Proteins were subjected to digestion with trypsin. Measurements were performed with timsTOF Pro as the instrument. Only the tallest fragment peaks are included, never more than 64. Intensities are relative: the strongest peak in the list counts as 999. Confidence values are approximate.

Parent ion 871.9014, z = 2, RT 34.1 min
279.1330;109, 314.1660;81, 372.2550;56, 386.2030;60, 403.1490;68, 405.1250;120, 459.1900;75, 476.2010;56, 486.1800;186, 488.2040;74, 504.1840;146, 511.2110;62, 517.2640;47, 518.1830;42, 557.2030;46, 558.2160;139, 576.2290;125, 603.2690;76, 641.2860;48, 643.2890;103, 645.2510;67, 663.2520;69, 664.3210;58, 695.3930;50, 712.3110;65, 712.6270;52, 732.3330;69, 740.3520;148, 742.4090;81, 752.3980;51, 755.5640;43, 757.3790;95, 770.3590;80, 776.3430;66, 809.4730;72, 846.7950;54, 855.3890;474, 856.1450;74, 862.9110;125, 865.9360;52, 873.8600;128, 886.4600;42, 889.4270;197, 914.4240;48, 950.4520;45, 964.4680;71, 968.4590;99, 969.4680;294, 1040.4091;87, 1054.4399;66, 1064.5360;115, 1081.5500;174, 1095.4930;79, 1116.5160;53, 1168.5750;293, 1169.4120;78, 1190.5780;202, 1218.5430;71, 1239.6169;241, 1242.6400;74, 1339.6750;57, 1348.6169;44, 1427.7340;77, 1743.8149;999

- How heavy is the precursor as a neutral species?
  The expression (m/z − 1.00728) × 2 evaluates to 1741.788 Da.

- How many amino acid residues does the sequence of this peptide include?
  17 residues.

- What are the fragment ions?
  - y6+, 641.2860
- y7+, 740.3520
- y8+, 855.3890
- y9+, 968.4590
- y10+, 1081.5500
- y11+, 1168.5750
- y12+, 1239.6169
- b4+, 405.1250
- b5+, 504.1840
- y9-H2O+, 950.4520
- b5-H2O+, 486.1800
- precursor-H2O++, 862.9110

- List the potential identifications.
    SDDSVASLIDVDSPHVS: 99%

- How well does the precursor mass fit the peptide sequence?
  Calculation gives m/z 871.9076, hence an error of -7.1 ppm.

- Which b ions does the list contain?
  b4 and b5.

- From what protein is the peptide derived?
  Mitochondrial outer membrane protein OM14 C-terminal domain-containing protein (PDIGIT_LOCUS7165, A0A9W4UDC6), residues 24 to 40.

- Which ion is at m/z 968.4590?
  The signal at m/z 968.4590 is annotated y9+: the last 9 residues (IDVDSPHVS), charge 1+.